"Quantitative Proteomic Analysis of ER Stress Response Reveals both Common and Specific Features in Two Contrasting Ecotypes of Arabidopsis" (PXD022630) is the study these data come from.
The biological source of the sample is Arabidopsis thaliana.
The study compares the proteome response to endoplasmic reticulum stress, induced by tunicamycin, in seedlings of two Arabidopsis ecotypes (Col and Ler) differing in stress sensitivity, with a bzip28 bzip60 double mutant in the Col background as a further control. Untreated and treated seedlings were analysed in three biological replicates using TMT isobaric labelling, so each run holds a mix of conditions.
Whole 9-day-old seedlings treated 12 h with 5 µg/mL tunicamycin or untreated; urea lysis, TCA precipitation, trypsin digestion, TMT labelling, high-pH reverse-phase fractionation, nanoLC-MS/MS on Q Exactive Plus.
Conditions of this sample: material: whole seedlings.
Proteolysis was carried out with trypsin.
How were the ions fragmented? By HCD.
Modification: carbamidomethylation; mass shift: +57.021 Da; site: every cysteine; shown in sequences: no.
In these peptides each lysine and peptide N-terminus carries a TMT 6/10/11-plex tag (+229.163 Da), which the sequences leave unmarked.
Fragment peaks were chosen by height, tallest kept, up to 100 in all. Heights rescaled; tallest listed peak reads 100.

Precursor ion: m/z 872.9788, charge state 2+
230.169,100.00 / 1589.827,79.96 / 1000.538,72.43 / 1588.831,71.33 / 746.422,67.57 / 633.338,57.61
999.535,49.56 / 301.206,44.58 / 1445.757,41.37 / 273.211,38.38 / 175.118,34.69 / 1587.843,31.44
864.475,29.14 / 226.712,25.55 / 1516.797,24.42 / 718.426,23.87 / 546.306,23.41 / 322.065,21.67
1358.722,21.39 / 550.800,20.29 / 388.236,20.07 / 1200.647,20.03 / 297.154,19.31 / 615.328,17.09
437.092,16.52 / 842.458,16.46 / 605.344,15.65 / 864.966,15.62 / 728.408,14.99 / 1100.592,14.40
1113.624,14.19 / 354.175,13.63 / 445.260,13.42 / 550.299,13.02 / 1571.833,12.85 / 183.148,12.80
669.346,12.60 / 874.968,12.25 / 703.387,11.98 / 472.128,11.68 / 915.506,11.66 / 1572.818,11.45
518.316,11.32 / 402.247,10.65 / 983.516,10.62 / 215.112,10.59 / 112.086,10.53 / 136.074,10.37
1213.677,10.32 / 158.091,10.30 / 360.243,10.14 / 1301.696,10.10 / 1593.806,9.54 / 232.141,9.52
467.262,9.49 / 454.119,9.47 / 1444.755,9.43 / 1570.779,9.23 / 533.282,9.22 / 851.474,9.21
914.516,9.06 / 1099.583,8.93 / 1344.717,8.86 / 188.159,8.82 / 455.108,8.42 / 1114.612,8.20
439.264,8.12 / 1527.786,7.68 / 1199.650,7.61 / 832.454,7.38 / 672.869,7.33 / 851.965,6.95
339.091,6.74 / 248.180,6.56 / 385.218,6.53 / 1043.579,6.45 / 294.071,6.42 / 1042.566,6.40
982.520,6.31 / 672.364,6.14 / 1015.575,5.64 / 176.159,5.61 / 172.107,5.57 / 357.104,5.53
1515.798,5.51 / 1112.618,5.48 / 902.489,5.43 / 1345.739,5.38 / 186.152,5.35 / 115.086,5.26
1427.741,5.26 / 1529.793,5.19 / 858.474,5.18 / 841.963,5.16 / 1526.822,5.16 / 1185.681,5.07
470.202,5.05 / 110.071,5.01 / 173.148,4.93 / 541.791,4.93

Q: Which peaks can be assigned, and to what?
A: 175.118 (y1 +R), 232.141 (y2 +G), 402.247 (y4 +GL), 533.282 (y5 +M), 703.387 (y7 +GL), 902.489 (y9 +AQ), 999.535 (y10 +P), 1112.618 (y11 +L), 1199.650 (y12 +S), 1444.755 (y15 +SGT), 301.206 (b1 +A), 388.236 (b2 +S), 445.260 (b3 +G), 546.306 (b4 +T), 633.338 (b5 +S), 746.422 (b6 +L), 914.516 (b8 +PA), 1042.566 (b9 +Q), 1099.583 (b10 +G), 158.091 (y1-NH3), 215.112 (y2-NH3), 385.218 (y4-NH3), 982.520 (y10-NH3), 615.328 (b5-H2O), 728.408 (b6-H2O), 273.211 (a1), 360.243 (a2), 518.316 (a4), 605.344 (a5), 718.426 (a6), 864.475 (prec-NH3++), 297.154 (internal PAQ), 354.175 (internal PAQG), 467.262 (internal PAQGL), 112.086 (immonium R-NH3), 230.169 (cleaved tag), 864.966 (prec-NH3++ isotope), 1043.579 (b9 isotope)

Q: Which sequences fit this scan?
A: ASGTSLPAQGLMGLGR
Posterior probability: 0.99
Could also be: n/a

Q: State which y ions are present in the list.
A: y1, y2, y4, y5, y7, y9, y10, y11, y12 and y15.

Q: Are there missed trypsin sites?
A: No missed cleavages.